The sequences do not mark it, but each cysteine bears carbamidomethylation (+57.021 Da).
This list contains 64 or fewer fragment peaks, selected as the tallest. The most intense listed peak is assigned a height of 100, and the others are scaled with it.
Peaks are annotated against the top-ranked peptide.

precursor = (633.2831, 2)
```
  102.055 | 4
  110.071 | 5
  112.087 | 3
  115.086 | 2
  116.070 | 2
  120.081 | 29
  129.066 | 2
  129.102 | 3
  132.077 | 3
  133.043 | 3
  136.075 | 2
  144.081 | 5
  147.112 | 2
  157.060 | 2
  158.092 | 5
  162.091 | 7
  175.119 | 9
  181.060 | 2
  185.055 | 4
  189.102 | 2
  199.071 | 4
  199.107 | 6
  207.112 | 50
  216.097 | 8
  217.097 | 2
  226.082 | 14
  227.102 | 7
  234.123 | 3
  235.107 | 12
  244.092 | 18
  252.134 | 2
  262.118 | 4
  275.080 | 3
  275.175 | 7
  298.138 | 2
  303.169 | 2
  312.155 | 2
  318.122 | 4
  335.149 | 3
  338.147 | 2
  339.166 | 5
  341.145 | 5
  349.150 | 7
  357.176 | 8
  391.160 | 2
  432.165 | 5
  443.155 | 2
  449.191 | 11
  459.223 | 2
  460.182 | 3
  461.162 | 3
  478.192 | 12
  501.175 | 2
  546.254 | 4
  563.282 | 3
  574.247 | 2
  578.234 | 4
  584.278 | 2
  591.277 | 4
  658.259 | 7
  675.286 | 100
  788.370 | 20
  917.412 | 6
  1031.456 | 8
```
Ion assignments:
175.12  y1 +R
335.15  y2 +C
449.19  y3 +N
578.23  y4 +E
675.29  y5 +P
338.15  y5²⁺
788.37  y6 +L
917.41  y7 +E
1031.46  y8 +N
235.11  b2 +SF
349.15  b3 +N
478.19  b4 +E
591.28  b5 +L
158.09  y1-NH3
318.12  y2-NH3
432.17  y3-NH3
658.26  y5-NH3
217.10  b2-H2O
460.18  b4-H2O
461.16  b4-NH3
574.25  b5-NH3
207.11  a2
563.28  a5
199.11  PE-CO internal
216.10  NE-CO internal
226.08  NE-H2O internal
227.10  PE internal
234.12  FN-CO internal
244.09  NE internal
262.12  FN internal
275.08  NC internal
339.17  NEL-H2O internal
341.15  PEN internal
357.18  NEL internal
391.16  FNE internal
501.18  PENC internal
102.06  immonium E
112.09  immonium R-NH3
120.08  immonium F
133.04  immonium C(cam)
Call: SFNELPENCR
Certainty: confident, 99%
Mods: only the fixed ones | Chemical formula: C52H80N16O19S | Theoretical neutral mass: 1264.5506 Da | Precursor error: +0.8 ppm | Matched intensity: 85% | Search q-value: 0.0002 | Precursor neutral mass: 1264.552 Da

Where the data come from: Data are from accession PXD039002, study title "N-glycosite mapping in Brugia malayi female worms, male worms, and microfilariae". Source organism: Brugia malayi. Sample conditions: material: microfilariae; time: microfilariae; treatment: PNGase F deglycosylation in 18O water; extract: total tryptic peptides (no enrichment). The sample was digested using trypsin. The peptide ions were fragmented by HCD; the mass spectrometer was Q Exactive.